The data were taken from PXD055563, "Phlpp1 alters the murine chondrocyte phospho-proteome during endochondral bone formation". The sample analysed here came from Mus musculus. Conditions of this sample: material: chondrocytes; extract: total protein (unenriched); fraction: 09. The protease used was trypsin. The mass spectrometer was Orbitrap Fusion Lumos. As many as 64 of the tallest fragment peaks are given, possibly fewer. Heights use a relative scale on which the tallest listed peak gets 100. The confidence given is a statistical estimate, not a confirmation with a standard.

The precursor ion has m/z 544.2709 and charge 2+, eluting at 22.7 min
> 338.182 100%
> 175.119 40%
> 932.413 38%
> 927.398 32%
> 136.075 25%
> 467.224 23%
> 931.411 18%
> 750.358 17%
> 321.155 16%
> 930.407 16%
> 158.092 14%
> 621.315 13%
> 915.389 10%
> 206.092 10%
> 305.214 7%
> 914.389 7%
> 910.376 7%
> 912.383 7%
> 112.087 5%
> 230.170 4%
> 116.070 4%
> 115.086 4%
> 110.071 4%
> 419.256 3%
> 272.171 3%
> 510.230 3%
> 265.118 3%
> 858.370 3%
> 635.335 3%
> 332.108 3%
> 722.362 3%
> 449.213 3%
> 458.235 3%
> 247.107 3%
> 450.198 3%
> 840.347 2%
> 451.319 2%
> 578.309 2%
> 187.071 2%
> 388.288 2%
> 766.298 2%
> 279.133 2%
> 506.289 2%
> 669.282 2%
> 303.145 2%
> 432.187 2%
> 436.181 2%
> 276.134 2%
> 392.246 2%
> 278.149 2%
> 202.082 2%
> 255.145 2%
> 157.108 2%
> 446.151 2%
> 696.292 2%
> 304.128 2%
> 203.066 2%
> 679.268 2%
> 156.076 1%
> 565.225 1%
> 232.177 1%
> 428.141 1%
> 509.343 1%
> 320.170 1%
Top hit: [TMTpro]-SGEGDYR (prob. 98%)
Mods: a TMTpro tag on the N-terminus
Error: +0.6 ppm
Cleavages seen: 5 of 6
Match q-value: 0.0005
From protein: Prolyl 4-hydroxylase subunit alpha-2 (P4ha2, Q60716)
Position in protein: 494-500
Neutral mass: 1086.527 Da
Ions assigned: 112.087 (imm(R-NH3)); 136.075 (imm(Y)); 157.108 (y1-H2O); 158.092 (y1-NH3); 175.119 (y1); 187.071 (int. GE); 247.107 (y4-NH3++); 305.214 (tag ion); 320.170 (y2-H2O); 321.155 (y2-NH3); 338.182 (y2); 392.246 (b1); 436.181 (y3-NH3); 510.230 (y4); 578.309 (b3); 635.335 (b4); 679.268 (y6-NH3); 696.292 (y6); 722.362 (a5); 750.358 (b5)